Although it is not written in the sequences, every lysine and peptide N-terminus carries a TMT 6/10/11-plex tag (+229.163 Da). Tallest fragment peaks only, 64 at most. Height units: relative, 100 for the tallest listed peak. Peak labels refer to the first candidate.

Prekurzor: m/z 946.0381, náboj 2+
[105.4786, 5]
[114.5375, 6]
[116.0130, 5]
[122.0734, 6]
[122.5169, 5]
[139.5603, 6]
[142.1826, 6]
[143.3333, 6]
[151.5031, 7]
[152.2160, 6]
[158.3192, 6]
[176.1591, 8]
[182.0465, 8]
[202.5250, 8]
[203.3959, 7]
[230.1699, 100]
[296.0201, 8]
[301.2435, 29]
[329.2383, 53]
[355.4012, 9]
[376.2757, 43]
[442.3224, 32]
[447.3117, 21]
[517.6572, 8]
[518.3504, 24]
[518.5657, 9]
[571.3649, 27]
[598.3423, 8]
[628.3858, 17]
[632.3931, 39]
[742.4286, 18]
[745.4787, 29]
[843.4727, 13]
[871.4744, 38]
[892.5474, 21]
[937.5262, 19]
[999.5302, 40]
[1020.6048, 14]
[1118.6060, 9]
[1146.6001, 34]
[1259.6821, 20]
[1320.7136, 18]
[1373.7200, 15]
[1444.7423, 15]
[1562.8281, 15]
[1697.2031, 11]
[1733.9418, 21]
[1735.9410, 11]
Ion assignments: 376.28 -> y1 +K; 447.31 -> y2 +A; 518.35 -> y3 +A; 632.39 -> y4 +N; 745.48 -> y5 +I; 892.55 -> y6 +F; 1020.60 -> y7 +Q; 1320.71 -> y10 +GNE; 1562.83 -> y12 +LE; 329.24 -> b1 +V; 442.32 -> b2 +L; 571.36 -> b3 +E; 628.39 -> b4 +G; 742.43 -> b5 +N; 871.47 -> b6 +E; 999.53 -> b7 +Q; 1146.60 -> b8 +F; 1259.68 -> b9 +I; 1373.72 -> b10 +N; 301.24 -> a1; 843.47 -> a6; 1118.61 -> a8; 937.53 -> precursor-17(2+); 230.17 -> whole tag
First choice: VLEGNEQFINAAK
How sure: 99%
Chemical formula: C79[13C]8H141N19[15N]2O25
Calculated monoisotopic mass: 1890.0617 Da
Error: -0.0 ppm
Bonds covered: 12 of 12
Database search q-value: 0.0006
Protein match: Trypsin (P00761)
Position in protein: 65-77
Protein's organism: Sus scrofa
Observed mass: 1890.062 Da
Cleavage: one end was not made by the enzyme
Residues the ladder does not order: none

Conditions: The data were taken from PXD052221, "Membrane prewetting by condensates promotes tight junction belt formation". Sample: Canis lupus familiaris. Sample conditions: strain: MDCK-II. Digest: trypsin. Recorded on Orbitrap Fusion Lumos.